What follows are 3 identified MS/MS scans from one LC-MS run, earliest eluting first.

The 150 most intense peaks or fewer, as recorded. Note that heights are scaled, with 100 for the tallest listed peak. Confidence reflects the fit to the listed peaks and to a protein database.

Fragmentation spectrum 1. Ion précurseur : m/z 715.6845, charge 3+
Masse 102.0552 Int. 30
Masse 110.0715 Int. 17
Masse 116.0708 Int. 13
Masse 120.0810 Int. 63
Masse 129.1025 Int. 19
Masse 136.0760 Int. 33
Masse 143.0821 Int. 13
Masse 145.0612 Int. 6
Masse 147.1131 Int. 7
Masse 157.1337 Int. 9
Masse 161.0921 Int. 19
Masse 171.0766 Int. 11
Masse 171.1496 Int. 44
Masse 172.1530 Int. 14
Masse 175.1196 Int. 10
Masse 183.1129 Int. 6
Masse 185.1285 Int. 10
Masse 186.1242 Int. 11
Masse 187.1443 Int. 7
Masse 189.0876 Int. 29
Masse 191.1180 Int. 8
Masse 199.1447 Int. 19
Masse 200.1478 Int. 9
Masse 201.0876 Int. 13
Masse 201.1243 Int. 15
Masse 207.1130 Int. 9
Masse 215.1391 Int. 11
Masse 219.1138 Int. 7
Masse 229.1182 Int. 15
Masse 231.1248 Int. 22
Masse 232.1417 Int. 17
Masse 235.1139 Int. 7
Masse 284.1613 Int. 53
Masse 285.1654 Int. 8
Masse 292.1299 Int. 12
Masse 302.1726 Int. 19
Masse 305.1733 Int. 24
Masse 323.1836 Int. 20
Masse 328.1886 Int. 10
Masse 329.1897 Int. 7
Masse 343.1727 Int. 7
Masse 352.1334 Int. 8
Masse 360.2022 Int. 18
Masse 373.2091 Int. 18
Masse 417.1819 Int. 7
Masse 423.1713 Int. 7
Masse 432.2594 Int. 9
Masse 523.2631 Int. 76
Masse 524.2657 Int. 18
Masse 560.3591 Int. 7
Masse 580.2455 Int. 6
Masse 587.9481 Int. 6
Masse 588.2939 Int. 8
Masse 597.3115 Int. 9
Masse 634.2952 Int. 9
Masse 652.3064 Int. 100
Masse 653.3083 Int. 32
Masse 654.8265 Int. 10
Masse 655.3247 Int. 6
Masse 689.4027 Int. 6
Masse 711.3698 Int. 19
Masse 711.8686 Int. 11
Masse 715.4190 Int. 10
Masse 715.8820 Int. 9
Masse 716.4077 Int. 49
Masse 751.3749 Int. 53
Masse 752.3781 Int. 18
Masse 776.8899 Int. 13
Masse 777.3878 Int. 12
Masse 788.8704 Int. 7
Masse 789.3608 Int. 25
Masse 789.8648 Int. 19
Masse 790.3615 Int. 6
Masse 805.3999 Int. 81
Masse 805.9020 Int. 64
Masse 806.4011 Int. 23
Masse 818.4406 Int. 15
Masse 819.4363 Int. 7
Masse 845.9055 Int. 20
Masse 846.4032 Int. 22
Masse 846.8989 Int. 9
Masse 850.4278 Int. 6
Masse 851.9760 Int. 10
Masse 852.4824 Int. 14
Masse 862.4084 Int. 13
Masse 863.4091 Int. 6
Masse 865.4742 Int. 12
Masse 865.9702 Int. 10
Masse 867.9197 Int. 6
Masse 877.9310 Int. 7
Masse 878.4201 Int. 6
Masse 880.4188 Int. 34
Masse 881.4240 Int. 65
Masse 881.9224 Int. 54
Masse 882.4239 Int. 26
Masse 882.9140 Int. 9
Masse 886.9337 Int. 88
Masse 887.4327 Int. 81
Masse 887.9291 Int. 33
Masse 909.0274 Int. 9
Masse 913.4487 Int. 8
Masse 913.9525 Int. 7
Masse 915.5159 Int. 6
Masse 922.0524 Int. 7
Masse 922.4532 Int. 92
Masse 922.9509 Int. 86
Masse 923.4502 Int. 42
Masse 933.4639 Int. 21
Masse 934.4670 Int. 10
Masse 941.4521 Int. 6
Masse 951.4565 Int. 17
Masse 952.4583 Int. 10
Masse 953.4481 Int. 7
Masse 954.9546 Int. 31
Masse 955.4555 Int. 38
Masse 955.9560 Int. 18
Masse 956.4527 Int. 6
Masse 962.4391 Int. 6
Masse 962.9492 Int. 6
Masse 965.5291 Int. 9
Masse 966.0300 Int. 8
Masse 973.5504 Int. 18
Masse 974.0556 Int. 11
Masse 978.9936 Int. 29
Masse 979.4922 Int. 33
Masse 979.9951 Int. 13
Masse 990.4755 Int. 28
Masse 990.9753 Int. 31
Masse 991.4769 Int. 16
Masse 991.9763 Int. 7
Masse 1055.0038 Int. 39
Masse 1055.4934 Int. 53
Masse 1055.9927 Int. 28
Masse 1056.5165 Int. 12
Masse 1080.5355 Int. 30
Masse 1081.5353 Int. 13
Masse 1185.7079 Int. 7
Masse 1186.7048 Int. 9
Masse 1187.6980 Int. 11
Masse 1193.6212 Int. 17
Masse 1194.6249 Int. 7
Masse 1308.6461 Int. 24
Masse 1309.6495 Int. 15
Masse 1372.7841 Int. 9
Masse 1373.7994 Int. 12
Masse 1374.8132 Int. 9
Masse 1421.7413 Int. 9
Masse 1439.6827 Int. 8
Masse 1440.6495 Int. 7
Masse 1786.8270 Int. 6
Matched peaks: 102.0552 -> Imm-E; 120.0810 -> Imm-F; 129.1025 -> y1-18; 136.0760 -> Imm-Y; 147.1131 -> y1; 161.0921 -> a2; 171.0766 -> b2-18; 189.0876 -> b2; 284.1613 -> b3-18; 285.1654 -> b3-18 13C; 292.1299 -> internal-AYG; 302.1726 -> b3; 352.1334 -> internal-YGM; 373.2091 -> b4; 417.1819 -> internal-GMID; 423.1713 -> internal-AYGM; 432.2594 -> y3; 560.3591 -> y4; 597.3115 -> y9^2; 654.8265 -> y10^2; 655.3247 -> y10^2 13C; 689.4027 -> y5; 711.3698 -> y11^2; 711.8686 -> y11^2 13C; 776.8899 -> y12^2; 777.3878 -> y12^2 13C; 805.3999 -> y13^2; 805.9020 -> y13^2 13C; 806.4011 -> y13^2 13C2; 818.4406 -> y6; 877.9310 -> y14-18^2; 878.4201 -> y14-17^2; 886.9337 -> y14^2; 887.4327 -> y14^2 13C; 887.9291 -> y14^2 13C2; 913.4487 -> y15-18^2; 913.9525 -> y15-18^2 13C; 922.4532 -> y15^2; 922.9509 -> y15^2 13C; 923.4502 -> y15^2 13C2; 933.4639 -> y7; 934.4670 -> y7 13C; 978.9936 -> y16^2; 979.4922 -> y16^2 13C; 979.9951 -> y16^2 13C2; 1080.5355 -> y8; 1081.5353 -> y8 13C; 1193.6212 -> y9; 1194.6249 -> y9 13C; 1308.6461 -> y10; 1309.6495 -> y10 13C; 1421.7413 -> y11
Peptide call: STIAYGMIDLFDEEKREK (prob. 90%)
Modifications: none
Elemental formula: C94H149N23O32S
Calculated mass: 2144.0460 Da
Cleavages seen: 15 of 17
Protein match: 5'-deoxyadenosine deaminase (dadD, Q6LX61)
Organism: Methanococcus maripaludis

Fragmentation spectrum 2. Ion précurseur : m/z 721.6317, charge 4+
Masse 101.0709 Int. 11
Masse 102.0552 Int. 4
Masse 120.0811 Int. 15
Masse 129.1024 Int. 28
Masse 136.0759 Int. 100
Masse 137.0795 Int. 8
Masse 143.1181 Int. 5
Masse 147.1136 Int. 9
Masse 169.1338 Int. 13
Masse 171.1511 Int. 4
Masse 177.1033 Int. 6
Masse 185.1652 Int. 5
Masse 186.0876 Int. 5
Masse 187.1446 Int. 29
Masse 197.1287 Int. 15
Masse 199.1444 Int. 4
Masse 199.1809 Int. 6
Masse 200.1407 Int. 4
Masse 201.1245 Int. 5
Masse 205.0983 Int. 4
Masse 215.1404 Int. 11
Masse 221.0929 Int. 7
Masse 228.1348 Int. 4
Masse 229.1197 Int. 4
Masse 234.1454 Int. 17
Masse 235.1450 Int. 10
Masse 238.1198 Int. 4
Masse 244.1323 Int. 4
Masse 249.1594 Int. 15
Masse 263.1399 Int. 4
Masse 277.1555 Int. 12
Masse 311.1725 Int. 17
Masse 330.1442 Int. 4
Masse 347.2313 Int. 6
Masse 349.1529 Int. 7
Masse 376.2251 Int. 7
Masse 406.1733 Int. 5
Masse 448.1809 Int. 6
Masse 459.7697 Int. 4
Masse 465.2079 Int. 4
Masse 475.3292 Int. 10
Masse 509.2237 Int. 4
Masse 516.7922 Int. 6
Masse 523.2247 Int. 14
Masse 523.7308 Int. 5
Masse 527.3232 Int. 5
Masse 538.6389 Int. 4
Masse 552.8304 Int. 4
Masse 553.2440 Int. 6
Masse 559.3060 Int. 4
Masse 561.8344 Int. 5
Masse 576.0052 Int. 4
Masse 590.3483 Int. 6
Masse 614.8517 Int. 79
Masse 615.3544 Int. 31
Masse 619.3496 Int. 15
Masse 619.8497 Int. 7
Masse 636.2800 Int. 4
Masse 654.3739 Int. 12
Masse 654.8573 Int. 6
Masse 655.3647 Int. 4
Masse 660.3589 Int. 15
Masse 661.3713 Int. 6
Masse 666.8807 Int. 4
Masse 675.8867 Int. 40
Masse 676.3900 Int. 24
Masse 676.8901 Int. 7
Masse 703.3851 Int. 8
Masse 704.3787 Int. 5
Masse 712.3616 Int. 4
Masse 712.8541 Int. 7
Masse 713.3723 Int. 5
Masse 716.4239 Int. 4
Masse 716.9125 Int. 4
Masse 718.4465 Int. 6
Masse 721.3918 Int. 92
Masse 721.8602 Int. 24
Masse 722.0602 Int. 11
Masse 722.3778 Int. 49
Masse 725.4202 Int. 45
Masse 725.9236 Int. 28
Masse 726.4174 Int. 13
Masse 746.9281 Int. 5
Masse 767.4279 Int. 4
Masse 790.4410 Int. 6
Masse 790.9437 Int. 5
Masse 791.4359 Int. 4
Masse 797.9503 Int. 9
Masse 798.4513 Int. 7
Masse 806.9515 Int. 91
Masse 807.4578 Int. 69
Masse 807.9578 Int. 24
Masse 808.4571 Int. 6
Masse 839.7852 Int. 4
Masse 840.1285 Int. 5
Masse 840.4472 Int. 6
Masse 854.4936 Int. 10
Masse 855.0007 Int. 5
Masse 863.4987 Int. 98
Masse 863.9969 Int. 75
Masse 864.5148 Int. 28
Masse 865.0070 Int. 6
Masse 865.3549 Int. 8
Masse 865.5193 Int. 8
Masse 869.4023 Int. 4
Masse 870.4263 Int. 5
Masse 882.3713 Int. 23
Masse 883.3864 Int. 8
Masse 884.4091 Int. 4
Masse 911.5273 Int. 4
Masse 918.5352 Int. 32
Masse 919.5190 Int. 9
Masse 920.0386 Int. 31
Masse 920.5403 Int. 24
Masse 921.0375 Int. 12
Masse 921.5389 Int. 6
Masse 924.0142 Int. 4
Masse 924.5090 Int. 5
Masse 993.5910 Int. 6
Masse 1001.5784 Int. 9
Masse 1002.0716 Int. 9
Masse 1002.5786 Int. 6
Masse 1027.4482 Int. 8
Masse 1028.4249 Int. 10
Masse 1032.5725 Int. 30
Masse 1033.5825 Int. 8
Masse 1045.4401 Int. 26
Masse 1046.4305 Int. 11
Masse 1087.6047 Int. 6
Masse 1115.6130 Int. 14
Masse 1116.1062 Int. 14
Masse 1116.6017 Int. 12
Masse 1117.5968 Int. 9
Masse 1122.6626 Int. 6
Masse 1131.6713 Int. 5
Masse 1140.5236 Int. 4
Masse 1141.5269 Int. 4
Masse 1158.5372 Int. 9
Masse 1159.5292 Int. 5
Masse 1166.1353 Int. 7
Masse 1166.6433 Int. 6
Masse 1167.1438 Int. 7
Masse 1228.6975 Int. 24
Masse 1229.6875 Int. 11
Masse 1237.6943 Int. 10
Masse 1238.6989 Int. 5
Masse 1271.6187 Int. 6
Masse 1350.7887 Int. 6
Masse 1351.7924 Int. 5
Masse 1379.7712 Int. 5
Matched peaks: 101.0709 -> Imm-Q; 102.0552 -> Imm-E; 120.0811 -> Imm-F; 129.1024 -> y1-18; 136.0759 -> Imm-Y; 137.0795 -> Imm-Y 13C; 147.1136 -> y1; 177.1033 -> internal-GF-28; 186.0876 -> internal-GQ; 201.1245 -> internal-IS; 205.0983 -> internal-GF; 221.0929 -> b2; 229.1197 -> internal-LD; 234.1454 -> y2; 235.1450 -> internal-YV-28; 244.1323 -> internal-KD; 249.1594 -> internal-YL-28; 263.1399 -> internal-YV; 277.1555 -> internal-YL; 330.1442 -> internal-TGGN; 347.2313 -> y3; 349.1529 -> b3; 376.2251 -> internal-LYV; 406.1733 -> b4; 475.3292 -> y4; 552.8304 -> y9-18^2; 553.2440 -> b5; 561.8344 -> y9^2; 576.0052 -> y14^3; 590.3483 -> y5; 619.3496 -> y10^2; 619.8497 -> y10^2 13C; 636.2800 -> b6-18; 666.8807 -> y11-18^2; 675.8867 -> y11^2; 676.3900 -> y11^2 13C; 676.8901 -> y11^2 13C2; 716.4239 -> y12-18^2; 716.9125 -> y12-17^2; 718.4465 -> y6; 725.4202 -> y12^2; 725.9236 -> y12^2 13C; 797.9503 -> y13-18^2; 798.4513 -> y13-18^2 13C; 806.9515 -> y13^2; 807.4578 -> y13^2 13C; 807.9578 -> y13^2 13C2; 808.4571 -> y13^2 13C3; 854.4936 -> y14-18^2; 855.0007 -> y14-18^2 13C; 863.4987 -> y14^2; 863.9969 -> y14^2 13C; 865.3549 -> b9-17; 882.3713 -> b9; 911.5273 -> y15-17^2; 920.0386 -> y15^2; 920.5403 -> y15^2 13C; 921.0375 -> y15^2 13C2; 921.5389 -> y15^2 13C3; 1001.5784 -> y16^2; 1002.0716 -> y16^2 13C; 1002.5786 -> y16^2 13C2; 1027.4482 -> b10-18; 1028.4249 -> b10-17; 1045.4401 -> b10; 1115.6130 -> y19^2; 1116.1062 -> y19^2 13C; 1116.6017 -> y19^2 13C2; 1122.6626 -> y9; 1140.5236 -> b11-18; 1141.5269 -> b11-18 13C; 1158.5372 -> b11; 1166.1353 -> y20^2; 1166.6433 -> y20^2 13C; 1167.1438 -> y20^2 13C2; 1237.6943 -> y10; 1238.6989 -> y10 13C; 1271.6187 -> b12; 1350.7887 -> y11; 1351.7924 -> y11 13C
Peptide call: YGQGFTGGNYLLYVLDEKFKDKISK (prob. 99%)
Modifications: none
Elemental formula: C135H203N31O39
Calculated mass: 2882.4854 Da
Cleavages seen: 19 of 24
Protein match: Shedu protein SduA C-terminal domain-containing protein (MMP0754, Q6LZ75)
Organism: Methanococcus maripaludis

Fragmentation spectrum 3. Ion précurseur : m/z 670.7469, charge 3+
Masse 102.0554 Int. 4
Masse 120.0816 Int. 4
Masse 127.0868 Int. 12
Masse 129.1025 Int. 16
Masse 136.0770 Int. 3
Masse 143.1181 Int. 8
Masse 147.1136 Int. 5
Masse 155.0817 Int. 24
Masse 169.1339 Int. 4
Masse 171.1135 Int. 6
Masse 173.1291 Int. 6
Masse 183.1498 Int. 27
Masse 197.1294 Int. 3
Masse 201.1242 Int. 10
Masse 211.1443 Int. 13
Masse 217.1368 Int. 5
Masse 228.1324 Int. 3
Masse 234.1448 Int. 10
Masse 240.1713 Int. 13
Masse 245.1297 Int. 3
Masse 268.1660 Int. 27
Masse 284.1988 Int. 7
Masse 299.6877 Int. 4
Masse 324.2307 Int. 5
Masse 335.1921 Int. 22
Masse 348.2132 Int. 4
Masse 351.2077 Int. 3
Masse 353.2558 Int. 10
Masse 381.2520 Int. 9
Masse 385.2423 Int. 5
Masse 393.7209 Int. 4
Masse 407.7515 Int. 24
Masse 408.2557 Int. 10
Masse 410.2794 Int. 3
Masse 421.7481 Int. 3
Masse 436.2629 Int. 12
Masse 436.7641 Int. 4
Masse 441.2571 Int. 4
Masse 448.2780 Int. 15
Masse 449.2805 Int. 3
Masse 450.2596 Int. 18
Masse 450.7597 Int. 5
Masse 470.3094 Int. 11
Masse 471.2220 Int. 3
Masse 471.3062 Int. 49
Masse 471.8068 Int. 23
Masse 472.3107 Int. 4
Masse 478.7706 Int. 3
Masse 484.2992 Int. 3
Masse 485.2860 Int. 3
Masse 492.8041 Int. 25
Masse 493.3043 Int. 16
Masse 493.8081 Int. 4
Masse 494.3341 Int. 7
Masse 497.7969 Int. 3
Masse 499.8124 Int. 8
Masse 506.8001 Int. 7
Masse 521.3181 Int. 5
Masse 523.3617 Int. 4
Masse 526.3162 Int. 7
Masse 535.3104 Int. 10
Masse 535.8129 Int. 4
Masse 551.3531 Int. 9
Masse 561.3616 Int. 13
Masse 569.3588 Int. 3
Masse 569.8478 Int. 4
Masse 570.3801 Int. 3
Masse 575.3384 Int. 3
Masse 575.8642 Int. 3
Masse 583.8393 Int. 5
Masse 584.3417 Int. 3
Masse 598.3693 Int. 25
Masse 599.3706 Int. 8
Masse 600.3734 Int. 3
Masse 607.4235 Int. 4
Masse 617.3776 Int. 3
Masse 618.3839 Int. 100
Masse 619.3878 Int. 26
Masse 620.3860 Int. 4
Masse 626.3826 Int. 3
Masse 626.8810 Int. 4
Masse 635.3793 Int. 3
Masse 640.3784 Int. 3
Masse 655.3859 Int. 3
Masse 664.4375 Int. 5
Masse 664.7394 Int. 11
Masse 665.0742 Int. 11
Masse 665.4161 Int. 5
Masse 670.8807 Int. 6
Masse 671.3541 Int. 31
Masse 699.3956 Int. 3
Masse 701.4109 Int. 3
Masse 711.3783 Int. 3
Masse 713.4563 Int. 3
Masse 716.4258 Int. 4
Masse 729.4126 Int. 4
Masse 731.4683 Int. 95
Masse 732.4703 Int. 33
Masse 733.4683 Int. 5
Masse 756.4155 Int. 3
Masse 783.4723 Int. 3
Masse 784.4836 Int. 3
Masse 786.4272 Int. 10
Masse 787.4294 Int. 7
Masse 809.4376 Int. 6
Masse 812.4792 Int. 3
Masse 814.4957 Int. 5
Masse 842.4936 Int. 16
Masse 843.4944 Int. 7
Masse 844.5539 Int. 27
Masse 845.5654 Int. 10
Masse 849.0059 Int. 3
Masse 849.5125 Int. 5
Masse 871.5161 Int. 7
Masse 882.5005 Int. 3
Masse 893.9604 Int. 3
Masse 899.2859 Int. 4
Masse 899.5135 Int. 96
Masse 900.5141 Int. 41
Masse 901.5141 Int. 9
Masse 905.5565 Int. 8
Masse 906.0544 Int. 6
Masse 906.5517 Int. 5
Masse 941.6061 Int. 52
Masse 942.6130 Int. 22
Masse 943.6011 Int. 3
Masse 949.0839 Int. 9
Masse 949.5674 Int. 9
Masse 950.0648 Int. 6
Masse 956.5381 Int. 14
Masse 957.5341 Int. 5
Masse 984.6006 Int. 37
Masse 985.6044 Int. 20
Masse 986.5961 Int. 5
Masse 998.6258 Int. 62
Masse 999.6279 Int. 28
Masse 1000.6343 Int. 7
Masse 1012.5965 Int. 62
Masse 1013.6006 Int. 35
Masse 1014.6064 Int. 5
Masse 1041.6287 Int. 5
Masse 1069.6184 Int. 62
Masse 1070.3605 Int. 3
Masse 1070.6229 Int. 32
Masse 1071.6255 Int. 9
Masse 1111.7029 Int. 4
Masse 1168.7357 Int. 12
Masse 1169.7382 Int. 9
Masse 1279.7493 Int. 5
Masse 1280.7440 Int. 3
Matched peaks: 120.0816 -> Imm-F; 127.0868 -> internal-GP-28; 129.1025 -> y1-18; 143.1181 -> internal-GI-28; 147.1136 -> y1; 155.0817 -> internal-GP; 171.1135 -> internal-GI; 173.1291 -> a2; 183.1498 -> internal-PI-28; 201.1242 -> b2; 211.1443 -> internal-PI; 234.1448 -> y2; 245.1297 -> internal-PF; 268.1660 -> internal-IGP; 284.1988 -> internal-IIG; 299.6877 -> b5^2; 324.2307 -> internal-PII; 335.1921 -> y3; 348.2132 -> b6^2; 381.2520 -> internal-IGPI; 385.2423 -> internal-GLIT; 421.7481 -> b7^2; 441.2571 -> b8-18^2; 448.2780 -> y4; 449.2805 -> y4 13C; 450.2596 -> b8^2; 450.7597 -> b8^2 13C; 470.3094 -> b4; 471.3062 -> y9^2; 471.8068 -> y9^2 13C; 472.3107 -> y9^2 13C2; 485.2860 -> internal-SLRQ; 494.3341 -> internal-PIIGL; 497.7969 -> b9-18^2; 499.8124 -> y10^2; 506.8001 -> b9^2; 535.3104 -> b10^2; 535.8129 -> b10^2 13C; 561.3616 -> y5; 575.8642 -> y12-18^2; 583.8393 -> b11^2; 584.3417 -> b11^2 13C; 598.3693 -> b5; 599.3706 -> b5 13C; 600.3734 -> b5 13C2; 607.4235 -> internal-PIIGLI; 618.3839 -> y6; 619.3878 -> y6 13C; 620.3860 -> y6 13C2; 640.3784 -> b12^2; 664.7394 -> precursor-18^3; 665.0742 -> precursor-18^3 13C; 713.4563 -> y7-18; 716.4258 -> b14-18^2; 731.4683 -> y7; 732.4703 -> y7 13C; 733.4683 -> y7 13C2; 814.4957 -> a7; 842.4936 -> b7; 843.4944 -> b7 13C; 844.5539 -> y8; 849.0059 -> y16^2; 849.5125 -> y16^2 13C; 871.5161 -> a8; 899.5135 -> b8; 900.5141 -> b8 13C; 901.5141 -> b8 13C2; 905.5565 -> y17^2; 906.0544 -> y17^2 13C; 906.5517 -> y17^2 13C2; 941.6061 -> y9; 942.6130 -> y9 13C; 984.6006 -> a9; 985.6044 -> a9 13C; 998.6258 -> y10; 999.6279 -> y10 13C; 1000.6343 -> y10 13C2; 1012.5965 -> b9; 1013.6006 -> b9 13C; 1014.6064 -> b9 13C2; 1041.6287 -> a10; 1069.6184 -> b10; 1070.6229 -> b10 13C; 1071.6255 -> b10 13C2; 1111.7029 -> y11; 1168.7357 -> y12; 1169.7382 -> y12 13C; 1279.7493 -> b12; 1280.7440 -> b12 13C
Peptide call: LSLRQPFGIGPIIGLITSK (prob. 99%)
Modifications: none
Elemental formula: C94H160N24O24
Calculated mass: 2009.2037 Da
Cleavages seen: 17 of 18
Protein match: A-type ATP synthase subunit C (atpC, Q6LYE9)
Organism: Methanococcus maripaludis

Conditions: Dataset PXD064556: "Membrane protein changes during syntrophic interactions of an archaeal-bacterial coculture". Species in the dataset: Nitratidesulfovibrio vulgaris str. Hildenborough and Methanococcus maripaludis S2. Conditions of this sample: treatment: monoculture; material: whole cells; medium: CCMA medium, anaerobic, 37 °C; time: stationary phase. Protease: trypsin. Spectra were recorded on Orbitrap Exploris 480 using HCD fragmentation.